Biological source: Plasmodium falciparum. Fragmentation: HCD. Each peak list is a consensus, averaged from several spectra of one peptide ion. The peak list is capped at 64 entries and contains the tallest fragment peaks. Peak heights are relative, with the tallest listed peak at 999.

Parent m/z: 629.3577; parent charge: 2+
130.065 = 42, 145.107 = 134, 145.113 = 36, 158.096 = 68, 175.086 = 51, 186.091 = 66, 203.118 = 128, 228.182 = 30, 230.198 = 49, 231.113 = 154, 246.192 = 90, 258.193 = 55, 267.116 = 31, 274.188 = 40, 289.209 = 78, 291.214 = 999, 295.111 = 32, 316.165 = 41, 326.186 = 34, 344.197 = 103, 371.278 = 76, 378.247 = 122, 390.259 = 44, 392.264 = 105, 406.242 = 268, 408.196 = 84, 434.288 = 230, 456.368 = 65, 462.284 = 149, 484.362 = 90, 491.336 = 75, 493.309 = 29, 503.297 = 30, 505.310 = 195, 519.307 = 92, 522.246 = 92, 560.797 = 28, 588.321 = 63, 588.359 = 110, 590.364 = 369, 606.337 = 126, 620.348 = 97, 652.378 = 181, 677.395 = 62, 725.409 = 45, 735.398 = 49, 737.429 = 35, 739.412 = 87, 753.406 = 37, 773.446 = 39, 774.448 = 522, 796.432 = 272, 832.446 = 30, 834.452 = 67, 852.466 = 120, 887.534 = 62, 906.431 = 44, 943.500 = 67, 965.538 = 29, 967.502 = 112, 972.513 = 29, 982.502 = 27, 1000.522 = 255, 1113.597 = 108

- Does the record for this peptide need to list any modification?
  Affirmative: an iTRAQ 4-plex tag on the N-terminus and an iTRAQ 4-plex tag on K9.

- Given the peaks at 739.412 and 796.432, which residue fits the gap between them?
  The observed gap, 57.020, agrees with the residue mass of glycine (G), 57.021.

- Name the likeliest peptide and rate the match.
  1. (+144.10)-LGFGSFVDK(+144.10) (99%)

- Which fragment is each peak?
  intact tag: 145.107
a1: 230.198
b1: 258.193
y1-NH3: 274.188
y1: 291.214
y2: 406.242
a3: 434.288
b3: 462.284
y3: 505.310
b4: 519.307
b5-H2O: 588.321
b5: 606.337
precursor-H2O++: 620.348
y4: 652.378
a6: 725.409
b6-H2O: 735.398
y5: 739.412
b6: 753.406
y6: 796.432
b7: 852.466
y7: 943.500
b8: 967.502
y8: 1000.522

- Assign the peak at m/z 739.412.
  m/z 739.412 is labelled y5, which refers to the last 5 residues (SFVDK), charge 1+.

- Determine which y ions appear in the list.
  y1, y2, y3, y4, y5, y6, y7 and y8.

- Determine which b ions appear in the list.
  b1, b3, b4, b5, b6, b7 and b8.